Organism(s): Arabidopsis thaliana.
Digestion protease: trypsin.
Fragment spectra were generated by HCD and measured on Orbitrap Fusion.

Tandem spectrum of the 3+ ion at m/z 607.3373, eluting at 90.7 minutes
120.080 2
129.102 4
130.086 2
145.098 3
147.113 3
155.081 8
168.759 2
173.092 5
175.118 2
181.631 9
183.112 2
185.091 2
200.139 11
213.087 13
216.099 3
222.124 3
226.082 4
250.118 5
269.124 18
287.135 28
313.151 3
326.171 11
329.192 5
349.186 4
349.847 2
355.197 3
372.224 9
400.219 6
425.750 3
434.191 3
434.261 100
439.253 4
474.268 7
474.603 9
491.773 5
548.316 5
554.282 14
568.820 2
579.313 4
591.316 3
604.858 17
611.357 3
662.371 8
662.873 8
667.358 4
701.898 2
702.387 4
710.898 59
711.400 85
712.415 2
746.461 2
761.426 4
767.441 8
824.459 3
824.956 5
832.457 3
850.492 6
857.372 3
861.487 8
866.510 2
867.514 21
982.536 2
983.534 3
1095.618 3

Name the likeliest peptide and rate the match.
{"ATNLPDILDPALTRPGR": "99%"}

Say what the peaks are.
* 434.261 = y8++
* 711.400 = y13++ isotope
* 710.898 = y13++
* 287.135 = b3
* 867.514 = y8
* 269.124 = b3-H2O
* 604.858 = y11++
* 554.282 = PDILD internal
* 213.087 = PD internal
* 326.171 = LPD internal
* 372.224 = a4
* 767.441 = y14++
* 155.081 = b2-H2O
* 662.873 = y12++ isotope
* 662.371 = y12++
* 850.492 = y8-NH3
* 400.219 = b4
* 548.316 = y10++
* 173.092 = b2
* 824.956 = y15++ isotope
* 329.192 = y3
* 491.773 = y9++
* 702.387 = y13-NH3++
* 439.253 = LPDI internal
* 216.099 = TN internal
* 824.459 = y15++
* 983.534 = y9 isotope
* 425.750 = y8-NH3++
* 1095.618 = y10
* 145.098 = a2
* 982.536 = y9
* 185.091 = PD-CO internal
* 701.898 = y13-H2O++
* 175.118 = y1

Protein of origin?
ATP-dependent zinc metalloprotease FTSH 11, chloroplastic/mitochondrial (FTSH11, Q9FGM0), residues 502 to 518 (not unique: other genes encoding it, 2).

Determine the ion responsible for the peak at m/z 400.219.
That peak, m/z 400.219, is b4: the first 4 residues (ATNL), charge 1+.

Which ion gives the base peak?
m/z 434.261 corresponds to y8++, i.e. the last 8 residues (PALTRPGR), charge 2+.

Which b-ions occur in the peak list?
b2, b3 and b4.